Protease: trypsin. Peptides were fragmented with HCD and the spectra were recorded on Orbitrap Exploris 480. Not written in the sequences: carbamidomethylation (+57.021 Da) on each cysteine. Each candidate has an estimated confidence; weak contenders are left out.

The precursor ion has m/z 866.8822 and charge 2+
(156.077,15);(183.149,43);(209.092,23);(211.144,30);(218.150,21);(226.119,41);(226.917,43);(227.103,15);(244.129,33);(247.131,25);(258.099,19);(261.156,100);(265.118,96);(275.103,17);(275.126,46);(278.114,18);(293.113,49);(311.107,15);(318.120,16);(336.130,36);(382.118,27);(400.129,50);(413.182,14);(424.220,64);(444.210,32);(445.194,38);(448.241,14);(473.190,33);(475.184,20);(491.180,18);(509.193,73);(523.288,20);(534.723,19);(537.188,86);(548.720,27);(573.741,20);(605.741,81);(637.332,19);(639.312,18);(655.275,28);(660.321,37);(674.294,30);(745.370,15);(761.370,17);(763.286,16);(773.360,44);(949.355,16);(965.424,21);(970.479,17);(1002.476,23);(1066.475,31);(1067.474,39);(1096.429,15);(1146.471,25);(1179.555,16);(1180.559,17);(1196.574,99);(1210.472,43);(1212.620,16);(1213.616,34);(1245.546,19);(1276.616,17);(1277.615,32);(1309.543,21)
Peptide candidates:
  M[+15.9949]N[+0.9840]HHPEWFNVYNK, probability 85%
  MN[+0.9840]H[+15.9949]HPEWFNVYNK, probability 10%
The doubt is over which residue is modified.
Modified residues: oxidation on M1 and deamidation on N2; Elemental formula: C79H105N21O22S; Error: +2.0 ppm; Matched intensity: 53%; Precursor neutral mass: 1731.750 Da
Assigned peaks (top candidate): {"244.129": "y2-NH3", "261.156": "y2", "336.130": "b3-CH4SO", "382.118": "b3-H2O", "400.129": "b3", "413.182": "int(PEW)", "424.220": "y3", "473.190": "b4-CH4SO", "475.184": "b7²⁺", "509.193": "a4", "523.288": "y4", "537.188": "b4", "548.720": "b8²⁺", "605.741": "b9²⁺", "637.332": "y5", "655.275": "b10²⁺", "674.294": "int(PEWFN)", "763.286": "b6", "773.360": "int(PEWFNV)", "949.355": "b7", "970.479": "y7", "1096.429": "b8", "1146.471": "b9-CH4SO", "1179.555": "y9-NH3", "1180.559": "y9-NH3 13C", "1196.574": "y9", "1210.472": "b9", "1245.546": "b10-CH4SO", "1309.543": "b10"}